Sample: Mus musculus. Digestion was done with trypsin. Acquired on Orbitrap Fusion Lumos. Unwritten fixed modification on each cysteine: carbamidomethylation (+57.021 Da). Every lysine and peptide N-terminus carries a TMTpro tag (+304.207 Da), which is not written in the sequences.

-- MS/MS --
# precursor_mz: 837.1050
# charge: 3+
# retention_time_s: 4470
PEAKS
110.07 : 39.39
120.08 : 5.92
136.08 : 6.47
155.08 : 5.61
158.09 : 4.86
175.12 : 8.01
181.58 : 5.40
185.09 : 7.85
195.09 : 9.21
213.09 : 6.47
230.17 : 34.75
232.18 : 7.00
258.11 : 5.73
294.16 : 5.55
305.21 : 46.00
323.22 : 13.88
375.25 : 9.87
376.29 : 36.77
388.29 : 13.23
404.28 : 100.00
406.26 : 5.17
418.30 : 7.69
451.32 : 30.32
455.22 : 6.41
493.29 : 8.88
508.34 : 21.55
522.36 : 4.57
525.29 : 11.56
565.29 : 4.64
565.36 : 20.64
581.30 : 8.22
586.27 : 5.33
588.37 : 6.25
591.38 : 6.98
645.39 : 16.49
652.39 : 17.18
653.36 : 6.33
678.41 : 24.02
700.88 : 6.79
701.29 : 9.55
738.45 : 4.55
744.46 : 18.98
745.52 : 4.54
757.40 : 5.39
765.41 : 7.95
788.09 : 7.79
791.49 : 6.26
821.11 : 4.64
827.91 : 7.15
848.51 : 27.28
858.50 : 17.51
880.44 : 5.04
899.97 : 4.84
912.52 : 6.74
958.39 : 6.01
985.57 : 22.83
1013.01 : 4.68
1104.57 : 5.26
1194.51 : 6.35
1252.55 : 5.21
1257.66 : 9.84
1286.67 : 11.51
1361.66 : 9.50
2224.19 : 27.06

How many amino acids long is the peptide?
19 residues in total.

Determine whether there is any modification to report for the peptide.
Yes. On the peptide: oxidation on M17.

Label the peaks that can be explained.
mz,ion
404.28,b1+
305.21,tag ion
110.07,imm H
376.29,a1+
451.32,y1+
848.51,y6-CH4SO+
678.41,y4-CH4SO+
985.57,y7-CH4SO+
508.34,y2+
744.46,b5+
858.50,b6+
645.39,b4+
525.29,y7++
1361.66,b11+
493.29,y7-CH4SO++
827.91,b14++
591.38,y3-CH4SO+
912.52,y6+
455.22,int(PSGVN)
791.49,y5-CH4SO+
588.37,b3+
258.11,int(GAE)
294.16,int(VHG)
586.27,int(PSGVNM)
1104.57,b8+

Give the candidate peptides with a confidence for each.
1. VPSGVNMDGAEVHGLSM(ox)GK 0.99

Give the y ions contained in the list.
y1, y2, y6 and y7.

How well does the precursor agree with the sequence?
The calculated value is m/z 837.1060, and the resulting error is -1.2 ppm.